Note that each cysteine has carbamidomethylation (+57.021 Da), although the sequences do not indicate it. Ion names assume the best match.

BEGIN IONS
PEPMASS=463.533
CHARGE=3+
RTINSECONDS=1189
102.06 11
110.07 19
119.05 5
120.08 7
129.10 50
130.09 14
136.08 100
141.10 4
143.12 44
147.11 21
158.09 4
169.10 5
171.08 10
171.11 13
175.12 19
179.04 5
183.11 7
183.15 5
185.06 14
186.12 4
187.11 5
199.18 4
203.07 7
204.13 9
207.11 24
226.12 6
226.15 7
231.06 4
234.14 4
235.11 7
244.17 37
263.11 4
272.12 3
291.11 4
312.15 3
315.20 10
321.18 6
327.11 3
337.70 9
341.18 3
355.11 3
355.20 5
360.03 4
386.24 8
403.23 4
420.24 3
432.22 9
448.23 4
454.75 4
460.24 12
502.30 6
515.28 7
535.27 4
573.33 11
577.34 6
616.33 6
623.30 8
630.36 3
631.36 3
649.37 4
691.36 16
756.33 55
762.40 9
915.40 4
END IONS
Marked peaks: {"y1 +K": 147.11, "y2 +P": 244.17, "y3++ +E": 187.11, "y4 +S": 460.24, "y5 +Y": 623.30, "y5++": 312.15, "y7 +YE": 915.40, "b2 +DD": 231.06, "y1-H2O": 129.10, "y1-NH3": 130.09, "y2-H2O": 226.15, "y3-H2O": 355.20, "a2": 203.07, "imm E": 102.06, "imm Y": 136.08}
Proposed sequence: DDDKYEYSEPK (0.99)
Elemental formula: C60H85N13O25; Intensity explained: 40%; Precursor neutral mass: 1387.577 Da; Residues whose order the peaks leave open: D3-K4, Y5-E6

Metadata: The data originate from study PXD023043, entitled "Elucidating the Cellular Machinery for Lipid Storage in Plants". Sample origin: Nicotiana benthamiana. Sample details: material: leaf GFP affinity capture eluate; extract: GFP-Trap pull-down, in-gel trypsin digest. The peptides result from digestion with trypsin. Run on Q Exactive.